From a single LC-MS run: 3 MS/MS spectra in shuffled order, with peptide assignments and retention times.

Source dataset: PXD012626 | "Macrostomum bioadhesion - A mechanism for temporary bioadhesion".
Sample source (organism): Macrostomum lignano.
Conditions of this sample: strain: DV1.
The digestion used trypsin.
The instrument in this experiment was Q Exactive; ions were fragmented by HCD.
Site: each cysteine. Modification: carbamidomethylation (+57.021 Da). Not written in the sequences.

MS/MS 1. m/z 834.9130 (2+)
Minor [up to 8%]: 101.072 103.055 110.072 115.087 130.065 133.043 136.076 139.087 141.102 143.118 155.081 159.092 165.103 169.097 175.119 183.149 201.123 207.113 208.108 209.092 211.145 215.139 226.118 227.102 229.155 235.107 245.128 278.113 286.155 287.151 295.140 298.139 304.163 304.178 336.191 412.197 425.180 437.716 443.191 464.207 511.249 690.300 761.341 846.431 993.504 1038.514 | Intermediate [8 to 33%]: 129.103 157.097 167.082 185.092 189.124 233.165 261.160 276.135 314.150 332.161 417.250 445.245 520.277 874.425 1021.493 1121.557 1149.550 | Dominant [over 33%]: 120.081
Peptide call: FRCPEALFQPSFLG
Confidence: secure
Alternative assignments: none
Labelled peaks: 120.081 imm. F, 314.150 internal-PSF-H2O, 332.161 internal-PSF, 1149.550 b9, 874.425 b7, 520.277 y5, 1121.557 a9, 189.124 y2, 1021.493 b8, 445.245 internal-PSFL, 761.341 b6, 993.504 a8, 287.151 b2-NH3, 690.300 b5, 101.072 imm. Q, 846.431 a7, 437.716 b7^2, 511.249 b8^2, 298.139 internal-PEA, 336.191 y3, 304.178 b2, 464.207 b3, 133.043 imm. C(cam)
Eluted at 53.6 min

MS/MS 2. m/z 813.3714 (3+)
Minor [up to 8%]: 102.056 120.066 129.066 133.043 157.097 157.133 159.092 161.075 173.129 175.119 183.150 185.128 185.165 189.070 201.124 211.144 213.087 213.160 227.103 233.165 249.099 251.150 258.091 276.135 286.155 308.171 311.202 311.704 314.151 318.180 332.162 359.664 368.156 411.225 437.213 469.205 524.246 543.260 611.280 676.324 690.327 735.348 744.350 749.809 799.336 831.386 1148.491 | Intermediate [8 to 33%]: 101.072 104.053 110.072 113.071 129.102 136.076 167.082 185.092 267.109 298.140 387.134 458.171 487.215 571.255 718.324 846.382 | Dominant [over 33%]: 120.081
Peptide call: CPEALFQPSFLGMESSGIHETT
Confidence: secure
Alternative assignments: none
Labelled peaks: 120.081 imm. F, 110.072 imm. H, 571.255 b5, 267.109 internal-HE, 167.082 internal-PS-H2O, 487.215 y4, 846.382 b7, 458.171 b4, 298.140 internal-PEA, 718.324 b6, 104.053 imm. M, 101.072 imm. Q, 387.134 b3, 185.092 internal-PS, 314.151 internal-PSF-H2O, 157.097 internal-PS-CO, 276.135 internal-FQ, 102.056 y1-H2O, 1148.491 y11, 831.386 y8, 161.075 internal-GM-CO, 189.070 internal-GM, 411.225 internal-PEAL, 543.260 a5, 469.205 y4-H2O, 258.091 b2, 120.066 y1, 249.099 internal-HE-H2O, 332.162 internal-PSF, 318.180 internal-FLG, 227.103 internal-PE, 744.350 y7, 308.171 internal-GIH, 185.128 internal-AL, 437.213 internal-GIHE, 133.043 a1, 368.156 internal-HET, 157.133 internal-AL-CO, 690.327 a6, 251.150 internal-IH
Eluted at 53.8 min

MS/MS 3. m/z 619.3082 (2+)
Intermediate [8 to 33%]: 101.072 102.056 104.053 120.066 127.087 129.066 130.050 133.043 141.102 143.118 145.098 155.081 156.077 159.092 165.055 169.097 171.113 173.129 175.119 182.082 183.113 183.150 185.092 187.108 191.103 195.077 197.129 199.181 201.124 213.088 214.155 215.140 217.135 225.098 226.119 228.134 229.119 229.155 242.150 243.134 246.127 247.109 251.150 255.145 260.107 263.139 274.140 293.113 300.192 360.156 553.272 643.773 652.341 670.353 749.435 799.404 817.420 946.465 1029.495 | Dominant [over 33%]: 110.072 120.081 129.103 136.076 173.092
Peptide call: EGVREVFETAT
Confidence: secure
Alternative assignments: none
Labelled peaks: 120.081 imm. F, 173.092 y2-H2O, 102.056 a1, 120.066 y1, 946.465 b8, 274.140 y3-H2O, 191.103 y2, 652.341 b6-H2O, 670.353 b6, 817.420 b7, 1029.495 b9-H2O, 553.272 b5-H2O, 799.404 b7-H2O
Eluted at 33.7 min